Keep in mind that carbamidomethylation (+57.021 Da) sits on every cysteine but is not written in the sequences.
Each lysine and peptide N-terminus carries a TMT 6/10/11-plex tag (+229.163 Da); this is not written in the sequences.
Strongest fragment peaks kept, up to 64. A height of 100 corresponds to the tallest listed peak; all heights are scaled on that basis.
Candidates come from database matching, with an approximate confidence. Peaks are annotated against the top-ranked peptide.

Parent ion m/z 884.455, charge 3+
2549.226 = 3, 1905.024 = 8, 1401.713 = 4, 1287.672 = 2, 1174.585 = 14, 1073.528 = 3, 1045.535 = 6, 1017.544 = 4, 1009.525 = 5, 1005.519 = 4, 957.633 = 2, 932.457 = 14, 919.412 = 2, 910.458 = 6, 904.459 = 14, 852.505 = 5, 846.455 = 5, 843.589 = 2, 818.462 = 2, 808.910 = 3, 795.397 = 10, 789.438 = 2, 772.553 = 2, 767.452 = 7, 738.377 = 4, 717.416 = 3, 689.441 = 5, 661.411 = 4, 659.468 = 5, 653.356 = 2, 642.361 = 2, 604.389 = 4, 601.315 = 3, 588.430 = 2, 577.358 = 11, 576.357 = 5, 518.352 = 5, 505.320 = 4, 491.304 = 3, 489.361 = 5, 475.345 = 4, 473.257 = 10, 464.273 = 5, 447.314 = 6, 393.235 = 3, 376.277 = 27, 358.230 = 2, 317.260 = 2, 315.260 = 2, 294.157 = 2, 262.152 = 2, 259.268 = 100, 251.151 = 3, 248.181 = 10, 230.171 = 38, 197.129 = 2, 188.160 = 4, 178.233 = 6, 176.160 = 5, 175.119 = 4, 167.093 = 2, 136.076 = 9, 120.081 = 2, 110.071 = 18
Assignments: immonium Y = 136.076, tag ion = 230.171, y1 = 376.277, y2 = 491.304, y3 = 604.389, b3 = 653.356, b4-64 = 717.416, y4 = 767.452, b5-64 = 846.455, b5 = 910.458, b6-64 = 1009.525, b6 = 1073.528
Putative peptide: M(ox)YLQEYINDQNQVYLDK, probability 90%
PTMs: oxidation on M1
Formula: C113[13C]8H185N25[15N]2O37S
Calculated mass: 2650.3354 Da
Matched intensity: 24%
Bonds covered: 7 of 16
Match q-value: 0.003
Species: Bacillus subtilis

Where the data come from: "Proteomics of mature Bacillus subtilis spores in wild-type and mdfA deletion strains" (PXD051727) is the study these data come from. Organism: Bacillus subtilis PY79. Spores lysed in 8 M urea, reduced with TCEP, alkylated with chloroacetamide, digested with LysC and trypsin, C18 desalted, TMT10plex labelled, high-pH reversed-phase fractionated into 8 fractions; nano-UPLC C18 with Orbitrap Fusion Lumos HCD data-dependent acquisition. Sample details: strain: PY79; material: mature spores; extract: high pH reversed-phase peptide fraction; fraction: 3. The protease used was trypsin.